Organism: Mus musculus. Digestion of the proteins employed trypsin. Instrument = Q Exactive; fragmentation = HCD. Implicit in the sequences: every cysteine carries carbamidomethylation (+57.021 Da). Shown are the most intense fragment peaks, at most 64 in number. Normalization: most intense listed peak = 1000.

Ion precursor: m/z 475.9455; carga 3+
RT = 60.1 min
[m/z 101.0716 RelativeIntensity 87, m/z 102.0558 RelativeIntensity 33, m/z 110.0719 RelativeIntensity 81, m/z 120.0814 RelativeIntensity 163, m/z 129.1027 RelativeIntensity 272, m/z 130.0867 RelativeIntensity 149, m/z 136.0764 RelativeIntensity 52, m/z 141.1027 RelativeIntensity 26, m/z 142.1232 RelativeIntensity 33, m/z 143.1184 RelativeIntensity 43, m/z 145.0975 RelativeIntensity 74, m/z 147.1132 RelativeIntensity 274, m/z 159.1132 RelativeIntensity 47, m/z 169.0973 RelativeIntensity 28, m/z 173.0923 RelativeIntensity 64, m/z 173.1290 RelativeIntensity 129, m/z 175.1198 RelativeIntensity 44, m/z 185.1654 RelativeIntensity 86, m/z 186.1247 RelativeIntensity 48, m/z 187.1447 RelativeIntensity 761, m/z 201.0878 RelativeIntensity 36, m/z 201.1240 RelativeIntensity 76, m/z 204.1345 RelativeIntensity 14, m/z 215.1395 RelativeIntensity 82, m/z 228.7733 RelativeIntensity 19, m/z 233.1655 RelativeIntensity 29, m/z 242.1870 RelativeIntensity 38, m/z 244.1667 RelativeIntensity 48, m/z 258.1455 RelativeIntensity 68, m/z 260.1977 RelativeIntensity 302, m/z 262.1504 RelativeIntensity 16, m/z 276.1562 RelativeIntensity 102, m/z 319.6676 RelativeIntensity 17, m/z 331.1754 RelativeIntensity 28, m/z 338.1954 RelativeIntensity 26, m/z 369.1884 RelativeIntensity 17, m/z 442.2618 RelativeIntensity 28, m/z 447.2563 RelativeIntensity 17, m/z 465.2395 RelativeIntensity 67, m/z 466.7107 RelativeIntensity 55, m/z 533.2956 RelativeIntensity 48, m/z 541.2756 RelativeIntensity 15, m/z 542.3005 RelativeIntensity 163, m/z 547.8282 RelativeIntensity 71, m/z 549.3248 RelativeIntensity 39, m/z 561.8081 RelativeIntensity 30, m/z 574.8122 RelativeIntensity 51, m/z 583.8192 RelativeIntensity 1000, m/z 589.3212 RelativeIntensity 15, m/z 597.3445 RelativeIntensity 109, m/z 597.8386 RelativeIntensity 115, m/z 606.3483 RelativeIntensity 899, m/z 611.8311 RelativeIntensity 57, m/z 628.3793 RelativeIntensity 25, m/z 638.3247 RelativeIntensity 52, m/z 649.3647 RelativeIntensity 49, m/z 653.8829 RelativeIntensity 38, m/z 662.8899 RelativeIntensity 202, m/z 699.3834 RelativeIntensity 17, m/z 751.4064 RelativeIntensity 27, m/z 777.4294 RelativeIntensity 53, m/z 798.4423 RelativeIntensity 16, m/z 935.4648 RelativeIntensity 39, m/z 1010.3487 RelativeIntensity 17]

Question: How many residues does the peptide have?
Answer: Its length is 12 residues.

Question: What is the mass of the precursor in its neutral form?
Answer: In daltons, 1424.815, from (m/z − 1.00728) × 3.

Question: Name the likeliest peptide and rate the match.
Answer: TINVVRDRPDIK, 0.99

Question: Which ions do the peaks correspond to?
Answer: 129.1027 y1-H2O, 130.0867 y1-NH3, 147.1132 y1, 187.1447 a2, 215.1395 b2, 242.1870 y2-H2O, 260.1977 y2, 369.1884 int. DRP, 442.2618 y11+++, 549.3248 y9++, 574.8122 b10-H2O++, 583.8192 b10++, 597.3445 y10-H2O++, 597.8386 y10-NH3++, 606.3483 y10++, 628.3793 y5, 653.8829 y11-H2O++, 662.8899 y11++, 798.4423 b7